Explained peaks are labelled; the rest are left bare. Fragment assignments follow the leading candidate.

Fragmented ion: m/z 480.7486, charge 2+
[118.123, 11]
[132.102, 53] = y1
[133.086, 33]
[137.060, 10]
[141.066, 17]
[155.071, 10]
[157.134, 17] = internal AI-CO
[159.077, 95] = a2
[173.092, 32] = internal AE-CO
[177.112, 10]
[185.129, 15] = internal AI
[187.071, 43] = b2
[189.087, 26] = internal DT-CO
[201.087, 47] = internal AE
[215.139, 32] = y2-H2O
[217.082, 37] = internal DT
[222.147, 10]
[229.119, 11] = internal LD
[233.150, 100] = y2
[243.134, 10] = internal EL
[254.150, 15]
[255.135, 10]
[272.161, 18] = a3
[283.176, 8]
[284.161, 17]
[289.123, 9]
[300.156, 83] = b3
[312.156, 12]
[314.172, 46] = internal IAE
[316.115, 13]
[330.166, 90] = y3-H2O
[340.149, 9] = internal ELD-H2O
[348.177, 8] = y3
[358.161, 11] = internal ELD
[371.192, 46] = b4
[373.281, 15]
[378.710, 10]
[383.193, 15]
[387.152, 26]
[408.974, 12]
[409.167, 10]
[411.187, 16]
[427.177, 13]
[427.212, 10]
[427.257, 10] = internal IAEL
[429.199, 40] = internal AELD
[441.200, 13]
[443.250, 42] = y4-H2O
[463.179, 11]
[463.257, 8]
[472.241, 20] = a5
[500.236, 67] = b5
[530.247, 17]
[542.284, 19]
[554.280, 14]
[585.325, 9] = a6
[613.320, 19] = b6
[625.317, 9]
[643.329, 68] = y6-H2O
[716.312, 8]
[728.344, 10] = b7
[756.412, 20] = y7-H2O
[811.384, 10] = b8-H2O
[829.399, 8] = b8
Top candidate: DAIAELDTL
Chance of being right: 0.99
Modifications: none
Chemical formula: C41H69N9O17
Bonds covered: 7 of 8
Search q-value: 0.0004
Neutral mass: 959.483 Da

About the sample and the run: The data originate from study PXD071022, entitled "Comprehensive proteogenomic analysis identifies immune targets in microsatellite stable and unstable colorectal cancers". The sample comes from Homo sapiens. Conditions of this sample: material: primary tumor tissue (rectum); clinical group: rectum adenocarcinoma; extract: HLA class I peptides (W6/32 immunoprecipitation). Keep in mind that nobody digested this sample with a protease before measuring it. Spectra from Orbitrap Ascend.